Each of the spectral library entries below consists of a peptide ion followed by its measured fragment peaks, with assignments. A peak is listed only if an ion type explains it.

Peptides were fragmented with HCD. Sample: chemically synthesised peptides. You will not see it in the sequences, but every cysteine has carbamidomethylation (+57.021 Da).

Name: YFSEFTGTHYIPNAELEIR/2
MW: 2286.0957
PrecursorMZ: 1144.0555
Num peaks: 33
175.119 8 y1
283.143 3 a2
288.203 16 y2
364.149 3 int. FSE
509.209 3 b4-H2O
527.215 3 b4
530.329 9 y4
659.371 3 y5
677.859 3 y11²⁺
730.411 3 y6
756.885 4 y13²⁺
807.421 10 y14²⁺
844.455 3 y7
880.954 13 y15²⁺
915.392 4 b8-H2O
933.400 3 b8
941.505 100 y8
945.467 6 y16²⁺
988.990 15 y17²⁺
1042.461 3 a9
1052.446 4 b9-H2O
1054.588 28 y9
1062.516 4 y18²⁺
1070.460 14 b9
1135.056 36 precursor-H2O²⁺
1205.518 5 a10
1217.652 27 y10
1233.521 22 b10
1318.613 3 a11
1346.604 48 b11
1354.710 21 y11
1455.754 5 y12
1512.778 12 y13
Estimated confidence: 99%

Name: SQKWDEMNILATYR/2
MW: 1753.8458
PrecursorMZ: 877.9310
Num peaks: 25
175.118 15 y1
216.098 51 b2
338.182 11 y2
344.194 35 b3
439.232 25 y3
510.268 33 y4
530.271 31 b4
623.350 25 y5
645.297 24 b5
736.435 13 y6
770.384 100 y12²⁺
774.345 17 b6
834.421 15 y13²⁺
850.492 27 y7
868.921 63 precursor-H2O²⁺
869.421 94 precursor-NH3²⁺
905.386 15 b7
981.511 23 y8
1110.550 26 y9
1132.512 18 b9
1225.587 51 y10
1245.597 16 b10
1316.641 9 b11
1411.671 77 y11
1539.761 8 y12
Estimated confidence: 99%